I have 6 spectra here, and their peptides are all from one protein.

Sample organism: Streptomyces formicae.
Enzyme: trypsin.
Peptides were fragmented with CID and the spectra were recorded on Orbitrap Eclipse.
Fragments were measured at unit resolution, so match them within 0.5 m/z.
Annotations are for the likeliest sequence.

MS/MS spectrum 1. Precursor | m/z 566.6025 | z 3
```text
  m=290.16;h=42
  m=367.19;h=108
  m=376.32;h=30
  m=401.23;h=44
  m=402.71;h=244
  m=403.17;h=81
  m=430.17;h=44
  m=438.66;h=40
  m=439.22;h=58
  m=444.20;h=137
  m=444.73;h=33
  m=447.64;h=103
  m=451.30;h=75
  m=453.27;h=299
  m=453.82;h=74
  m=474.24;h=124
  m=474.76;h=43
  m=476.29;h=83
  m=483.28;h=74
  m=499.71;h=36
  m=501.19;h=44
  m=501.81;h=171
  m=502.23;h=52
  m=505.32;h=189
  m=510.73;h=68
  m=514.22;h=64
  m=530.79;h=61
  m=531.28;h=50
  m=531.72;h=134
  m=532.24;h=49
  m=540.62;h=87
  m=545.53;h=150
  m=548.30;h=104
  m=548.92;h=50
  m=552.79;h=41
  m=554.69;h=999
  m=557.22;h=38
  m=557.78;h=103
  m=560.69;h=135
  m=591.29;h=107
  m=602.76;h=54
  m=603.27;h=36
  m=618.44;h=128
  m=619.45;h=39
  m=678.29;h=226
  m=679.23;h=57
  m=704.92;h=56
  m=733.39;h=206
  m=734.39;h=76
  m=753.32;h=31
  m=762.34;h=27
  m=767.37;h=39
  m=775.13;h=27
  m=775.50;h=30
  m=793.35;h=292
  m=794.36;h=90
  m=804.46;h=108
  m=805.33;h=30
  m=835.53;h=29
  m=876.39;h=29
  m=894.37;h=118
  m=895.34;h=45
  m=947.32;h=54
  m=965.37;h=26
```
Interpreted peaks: 290.16 [y2 +DR] | 476.29 [y3 +W] | 591.29 [y4 +D] | 678.29 [y5 +S] | 793.35 [y6 +D] | 894.37 [y7 +T] | 447.64 [y7++] | 965.37 [y8 +A] | 483.28 [y8++] | 540.62 [y9++ +D] | 376.32 [b1 +[TMTpro]-A] | 505.32 [b2 +E] | 618.44 [b3 +I] | 733.39 [b4 +D] | 367.19 [b4++] | 804.46 [b5 +A] | 453.27 [b6++ +T] | 554.69 [b8++ +DS] | 704.92 [b10++ +DW] | 762.34 [b11++ +D] | 876.39 [y7-H2O] | 474.24 [y8-H2O++] | 531.72 [y9-H2O++] | 501.81 [b7-H2O++] | 545.53 [b8-H2O++] | 560.69 [prec-H2O+++] | 619.45 [b3 13C] | 679.23 [y5 13C] | 734.39 [b4 13C] | 794.36 [y6 13C] | 805.33 [b5 13C] | 895.34 [y7 13C]
Hits:
1) [TMTpro]-AEIDATDSDWDR - 0.99

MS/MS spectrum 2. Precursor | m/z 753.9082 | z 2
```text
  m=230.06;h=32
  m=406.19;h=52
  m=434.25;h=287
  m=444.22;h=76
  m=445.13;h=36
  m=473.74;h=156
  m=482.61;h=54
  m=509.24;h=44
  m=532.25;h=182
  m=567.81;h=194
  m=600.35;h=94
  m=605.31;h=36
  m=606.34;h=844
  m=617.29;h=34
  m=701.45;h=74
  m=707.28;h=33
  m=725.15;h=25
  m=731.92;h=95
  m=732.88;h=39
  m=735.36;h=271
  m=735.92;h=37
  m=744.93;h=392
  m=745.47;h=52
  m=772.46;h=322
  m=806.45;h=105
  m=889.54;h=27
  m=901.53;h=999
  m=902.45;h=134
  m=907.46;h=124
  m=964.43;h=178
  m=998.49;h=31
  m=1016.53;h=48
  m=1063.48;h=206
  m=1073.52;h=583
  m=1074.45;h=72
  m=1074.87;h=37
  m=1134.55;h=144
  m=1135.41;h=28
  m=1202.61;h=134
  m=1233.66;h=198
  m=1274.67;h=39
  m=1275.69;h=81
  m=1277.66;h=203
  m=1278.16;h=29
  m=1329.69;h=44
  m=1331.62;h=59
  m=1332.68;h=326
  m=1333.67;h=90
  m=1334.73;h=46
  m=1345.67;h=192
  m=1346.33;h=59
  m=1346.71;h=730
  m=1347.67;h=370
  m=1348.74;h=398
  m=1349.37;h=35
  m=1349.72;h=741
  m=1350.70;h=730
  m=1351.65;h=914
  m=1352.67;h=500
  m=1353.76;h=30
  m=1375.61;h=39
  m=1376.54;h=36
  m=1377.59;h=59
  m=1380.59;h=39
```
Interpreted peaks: 444.22 [y4] | 600.35 [y6 +GV] | 701.45 [y7 +T] | 772.46 [y8 +A] | 901.53 [y9 +E] | 1016.53 [y10 +D] | 1073.52 [y11 +G] | 434.25 [b1 +[TMTpro]-E] | 606.34 [b3 +GD] | 735.36 [b4 +E] | 806.45 [b5 +A] | 907.46 [b6 +T] | 964.43 [b7 +G] | 1063.48 [b8 +V] | 1134.55 [b9 +A] | 1233.66 [b10 +V] | 1332.68 [b11 +V] | 998.49 [y10-H2O] | 889.54 [b6-H2O] | 406.19 [a1] | 707.28 [a4] | 744.93 [prec-H2O++] | 902.45 [y9 13C] | 1074.45 [y11 13C] | 1135.41 [b9 13C] | 1333.67 [b11 13C]
Hits:
1) [TMTpro]-EGDEATGVAVVR - 0.99

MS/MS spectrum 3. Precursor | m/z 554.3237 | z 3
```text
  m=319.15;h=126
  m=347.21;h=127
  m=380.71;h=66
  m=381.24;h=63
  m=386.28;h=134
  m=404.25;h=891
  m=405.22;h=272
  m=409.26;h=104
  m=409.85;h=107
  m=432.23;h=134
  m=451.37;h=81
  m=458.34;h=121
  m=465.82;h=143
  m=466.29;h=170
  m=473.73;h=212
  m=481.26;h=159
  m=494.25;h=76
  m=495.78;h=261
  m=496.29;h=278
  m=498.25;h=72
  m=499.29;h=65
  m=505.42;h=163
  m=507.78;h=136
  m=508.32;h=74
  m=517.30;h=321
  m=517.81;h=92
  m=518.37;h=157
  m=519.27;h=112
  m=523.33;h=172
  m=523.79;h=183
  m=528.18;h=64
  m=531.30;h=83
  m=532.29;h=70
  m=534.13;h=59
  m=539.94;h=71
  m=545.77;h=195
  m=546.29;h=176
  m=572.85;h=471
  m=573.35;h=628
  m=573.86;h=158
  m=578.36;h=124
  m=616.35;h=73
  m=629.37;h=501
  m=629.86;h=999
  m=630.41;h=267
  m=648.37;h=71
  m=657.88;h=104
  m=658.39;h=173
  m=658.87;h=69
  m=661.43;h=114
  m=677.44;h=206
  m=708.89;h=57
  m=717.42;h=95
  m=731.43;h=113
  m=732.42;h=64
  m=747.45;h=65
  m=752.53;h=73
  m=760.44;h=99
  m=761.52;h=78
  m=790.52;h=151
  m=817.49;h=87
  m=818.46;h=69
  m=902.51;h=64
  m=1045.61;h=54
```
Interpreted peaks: 347.21 [y3 +TAR] | 404.25 [y4 +G] | 517.30 [y5 +L] | 616.35 [y6 +V] | 731.43 [y7 +D] | 451.37 [y9++ +GL] | 661.43 [b3 +[TMTpro]-IDQ] | 760.44 [b4 +V] | 817.49 [b5 +G] | 465.82 [b6++ +L] | 1045.61 [b7 +D] | 523.79 [b7++] | 572.85 [b8++ +V] | 629.86 [b9++ +L] | 657.88 [b10++ +G] | 386.28 [y4-H2O] | 505.42 [a2] | 405.22 [y4 13C] | 732.42 [y7 13C]
Hits:
1) [TMTpro]-IDQVGLDVLGTAR - 0.99

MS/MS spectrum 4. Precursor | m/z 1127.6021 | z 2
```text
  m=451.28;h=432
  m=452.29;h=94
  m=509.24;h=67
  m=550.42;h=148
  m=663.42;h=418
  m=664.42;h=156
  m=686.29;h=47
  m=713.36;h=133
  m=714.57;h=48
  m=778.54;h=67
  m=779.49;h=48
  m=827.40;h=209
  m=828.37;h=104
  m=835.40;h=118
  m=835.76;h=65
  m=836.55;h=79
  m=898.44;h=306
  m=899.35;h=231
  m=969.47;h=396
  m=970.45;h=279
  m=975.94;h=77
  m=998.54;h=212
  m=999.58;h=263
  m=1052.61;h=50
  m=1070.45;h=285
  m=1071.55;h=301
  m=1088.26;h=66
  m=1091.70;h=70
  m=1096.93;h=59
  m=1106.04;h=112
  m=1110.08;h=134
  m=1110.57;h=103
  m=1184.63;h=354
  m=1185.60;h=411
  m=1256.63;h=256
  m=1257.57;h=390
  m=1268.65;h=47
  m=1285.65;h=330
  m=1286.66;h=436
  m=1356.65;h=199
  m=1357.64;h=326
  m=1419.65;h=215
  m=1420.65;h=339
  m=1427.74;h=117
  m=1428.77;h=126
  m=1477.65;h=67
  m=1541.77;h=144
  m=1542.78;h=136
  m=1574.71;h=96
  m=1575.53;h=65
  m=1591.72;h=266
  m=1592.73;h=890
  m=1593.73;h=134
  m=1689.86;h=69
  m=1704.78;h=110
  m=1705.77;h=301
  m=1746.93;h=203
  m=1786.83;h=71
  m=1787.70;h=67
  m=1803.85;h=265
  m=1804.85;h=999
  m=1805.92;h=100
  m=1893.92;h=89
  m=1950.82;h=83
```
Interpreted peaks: 451.28 [y1 +K[TMTpro]] | 550.42 [y2 +V] | 663.42 [y3 +L] | 778.54 [y4 +D] | 835.40 [y5 +G] | 998.54 [y6 +Y] | 1184.63 [y8 +GE] | 1285.65 [y9 +T] | 1356.65 [y10 +A] | 1427.74 [y11 +A] | 1541.77 [y12 +N] | 509.24 [b2 +[TMTpro]-GF] | 713.36 [b4 +GF] | 827.40 [b5 +N] | 898.44 [b6 +A] | 969.47 [b7 +A] | 1070.45 [b8 +T] | 1256.63 [b10 +GE] | 1419.65 [b11 +Y] | 1591.72 [b13 +GD] | 1704.78 [b14 +L] | 1803.85 [b15 +V] | 1268.65 [y9-NH3] | 1052.61 [b8-H2O] | 1574.71 [b13-NH3] | 1786.83 [b15-NH3] | 1110.57 [y7-NH3 or b9-NH3] | 452.29 [y1 13C] | 664.42 [y3 13C] | 828.37 [b5 13C] | 970.45 [b7 13C] | 1428.77 [y11 13C] | 1542.78 [y12 13C] | 1575.53 [b13-NH3 13C] | 1787.70 [b15-NH3 13C]
Hits:
1) [TMTpro]-GFGFNAATGEYGDLVK[TMTpro] - 0.99

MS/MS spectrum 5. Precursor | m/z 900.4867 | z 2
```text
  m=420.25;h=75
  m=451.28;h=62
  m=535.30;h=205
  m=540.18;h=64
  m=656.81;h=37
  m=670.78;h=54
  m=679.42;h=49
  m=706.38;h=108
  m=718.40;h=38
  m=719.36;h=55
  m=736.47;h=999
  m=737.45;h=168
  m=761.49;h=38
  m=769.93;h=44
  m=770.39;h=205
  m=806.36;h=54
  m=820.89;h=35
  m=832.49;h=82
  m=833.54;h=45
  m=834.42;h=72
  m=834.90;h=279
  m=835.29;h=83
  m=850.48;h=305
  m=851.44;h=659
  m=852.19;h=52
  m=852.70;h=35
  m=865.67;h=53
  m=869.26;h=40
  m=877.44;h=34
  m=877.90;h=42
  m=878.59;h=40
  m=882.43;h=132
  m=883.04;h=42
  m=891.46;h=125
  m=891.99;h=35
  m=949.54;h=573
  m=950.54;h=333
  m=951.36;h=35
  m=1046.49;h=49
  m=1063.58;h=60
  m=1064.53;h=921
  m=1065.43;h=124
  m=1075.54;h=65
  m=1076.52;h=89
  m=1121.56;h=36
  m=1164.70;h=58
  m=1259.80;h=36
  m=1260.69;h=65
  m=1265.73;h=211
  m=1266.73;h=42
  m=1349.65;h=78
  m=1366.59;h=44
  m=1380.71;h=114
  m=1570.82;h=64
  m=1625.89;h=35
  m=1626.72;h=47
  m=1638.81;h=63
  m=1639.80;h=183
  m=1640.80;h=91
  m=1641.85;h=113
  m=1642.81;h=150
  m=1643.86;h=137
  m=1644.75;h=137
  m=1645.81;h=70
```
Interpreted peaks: 451.28 [y1 +K[TMTpro]] | 679.42 [y4 +GGN] | 736.47 [y5 +G] | 851.44 [y6 +D] | 950.54 [y7 +V] | 1063.58 [y8 +I] | 1164.70 [y9 +T] | 1265.73 [y10 +T] | 1380.71 [y11 +D] | 420.25 [b1 +[TMTpro]-D] | 535.30 [b2 +D] | 850.48 [b5 +TTI] | 949.54 [b6 +V] | 1064.53 [b7 +D] | 1121.56 [b8 +G] | 1349.65 [b11 +GGN] | 718.40 [y5-H2O] | 834.42 [y6-NH3] | 719.36 [b4-H2O] | 832.49 [b5-H2O] | 891.46 [prec-H2O++] | 951.36 [y7 13C] | 1065.43 [b7 13C] | 1266.73 [y10 13C]
Hits:
1) [TMTpro]-DDTTIVDGGGNK[TMTpro] - 0.99

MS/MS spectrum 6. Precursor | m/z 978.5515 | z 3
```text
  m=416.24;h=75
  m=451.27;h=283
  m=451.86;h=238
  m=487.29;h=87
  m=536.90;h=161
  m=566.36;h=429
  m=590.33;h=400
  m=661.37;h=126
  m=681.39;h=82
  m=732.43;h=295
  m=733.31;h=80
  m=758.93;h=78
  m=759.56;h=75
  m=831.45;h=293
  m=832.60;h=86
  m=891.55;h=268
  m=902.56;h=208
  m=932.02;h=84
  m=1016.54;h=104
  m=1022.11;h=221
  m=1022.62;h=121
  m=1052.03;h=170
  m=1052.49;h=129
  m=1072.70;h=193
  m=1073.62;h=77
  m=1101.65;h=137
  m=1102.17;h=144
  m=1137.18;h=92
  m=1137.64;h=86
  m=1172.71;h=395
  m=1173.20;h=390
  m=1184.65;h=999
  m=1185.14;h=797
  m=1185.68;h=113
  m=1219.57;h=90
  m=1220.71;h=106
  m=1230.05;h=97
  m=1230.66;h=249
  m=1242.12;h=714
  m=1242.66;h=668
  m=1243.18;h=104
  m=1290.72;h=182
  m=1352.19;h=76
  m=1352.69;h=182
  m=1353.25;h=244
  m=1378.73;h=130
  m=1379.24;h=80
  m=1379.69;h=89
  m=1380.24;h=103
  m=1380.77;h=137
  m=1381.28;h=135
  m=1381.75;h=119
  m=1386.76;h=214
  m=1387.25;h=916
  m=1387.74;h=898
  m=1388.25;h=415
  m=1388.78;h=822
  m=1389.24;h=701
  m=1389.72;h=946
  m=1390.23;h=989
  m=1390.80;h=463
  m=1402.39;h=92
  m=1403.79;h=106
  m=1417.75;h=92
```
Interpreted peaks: 451.27 [y1 +K[TMTpro]] | 566.36 [y2 +D] | 681.39 [y3 +D] | 891.55 [y5 +PI] | 1219.57 [y8 +TAR] | 1290.72 [y9 +A] | 1403.79 [y10 +L] | 758.93 [y11++ +L] | 1016.54 [y16++] | 1052.03 [y17++ +A] | 1137.18 [y19++ +AV] | 1172.71 [y20++ +A] | 1230.66 [y21++ +D] | 590.33 [b3 +[TMTpro]-GID] | 661.37 [b4 +A] | 732.43 [b5 +A] | 831.45 [b6 +V] | 416.24 [b6++] | 902.56 [b7 +A] | 1072.70 [b9 +AV] | 1417.75 [b12 +SEE] | 1022.11 [b18++] | 1184.65 [b21++ +PID] | 1242.12 [b22++ +D] | 1386.76 [y10-NH3] | 1101.65 [y18++ or y7-NH3] | 733.31 [b5 13C] | 832.60 [b6 13C] | 1073.62 [b9 13C]
Hits:
1) [TMTpro]-GIDAAVAAVSEELLATARPIDDK[TMTpro] - 0.99

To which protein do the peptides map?
Chaperonin GroEL (groEL, A0A291QDT9).

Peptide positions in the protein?
GIDAAVAAVSEELLATARPIDDK (118-140), IDQVGLDVLGTAR (309-321), DDTTIVDGGGNK (328-339), AEIDATDSDWDR (351-362), EGDEATGVAVVR (433-444), GFGFNAATGEYGDLVK (475-490).

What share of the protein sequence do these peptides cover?
16% (88 of 542 residues).